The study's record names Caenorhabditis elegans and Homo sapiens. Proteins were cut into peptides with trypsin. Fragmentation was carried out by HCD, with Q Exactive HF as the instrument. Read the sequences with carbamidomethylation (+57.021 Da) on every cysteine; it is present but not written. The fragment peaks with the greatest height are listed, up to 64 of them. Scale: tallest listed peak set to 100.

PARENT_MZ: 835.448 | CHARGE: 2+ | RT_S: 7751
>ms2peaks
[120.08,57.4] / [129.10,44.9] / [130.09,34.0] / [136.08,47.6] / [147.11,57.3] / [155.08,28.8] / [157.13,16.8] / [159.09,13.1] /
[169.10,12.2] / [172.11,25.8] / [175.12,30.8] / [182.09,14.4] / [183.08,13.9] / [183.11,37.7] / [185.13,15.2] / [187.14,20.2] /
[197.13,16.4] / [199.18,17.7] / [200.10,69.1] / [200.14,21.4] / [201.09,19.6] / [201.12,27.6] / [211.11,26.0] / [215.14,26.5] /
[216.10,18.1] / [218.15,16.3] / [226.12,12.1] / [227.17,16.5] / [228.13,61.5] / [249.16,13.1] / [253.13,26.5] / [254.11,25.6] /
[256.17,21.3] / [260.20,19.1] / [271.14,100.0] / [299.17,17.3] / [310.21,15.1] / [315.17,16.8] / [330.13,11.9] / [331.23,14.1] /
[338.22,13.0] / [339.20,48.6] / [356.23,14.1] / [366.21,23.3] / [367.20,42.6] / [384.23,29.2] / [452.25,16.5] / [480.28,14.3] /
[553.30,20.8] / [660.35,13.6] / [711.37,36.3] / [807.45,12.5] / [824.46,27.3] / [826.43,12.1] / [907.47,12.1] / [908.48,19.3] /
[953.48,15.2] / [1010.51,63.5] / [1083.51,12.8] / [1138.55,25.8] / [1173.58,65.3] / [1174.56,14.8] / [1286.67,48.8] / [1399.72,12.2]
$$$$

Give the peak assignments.
147.11 -> y1 +K, 218.15 -> y2 +A, 452.25 -> y4 +SF, 553.30 -> y5 +T, 711.37 -> y7 +GT, 824.46 -> y8 +L, 1010.51 -> y10 +GE, 1173.58 -> y11 +Y, 1286.67 -> y12 +L, 200.10 -> b2 +QA, 271.14 -> b3 +A, 384.23 -> b4 +I, 129.10 -> y1-H2O, 130.09 -> y1-NH3, 200.14 -> y2-H2O, 201.12 -> y2-NH3, 182.09 -> b2-H2O, 183.08 -> b2-NH3, 253.13 -> b3-H2O, 254.11 -> b3-NH3, 366.21 -> b4-H2O, 367.20 -> b4-NH3, 480.28 -> b5-NH3, 172.11 -> a2, 356.23 -> a4, 826.43 -> precursor-H2O++, 157.13 -> int. AI-CO, 185.13 -> int. AI, 199.18 -> int. IL-CO, 227.17 -> int. IL, 256.17 -> int. AAI, 120.08 -> F immonium, 136.08 -> Y immonium

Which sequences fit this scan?
QAAILYGELGTTSFAK
Reliability: secure, 99%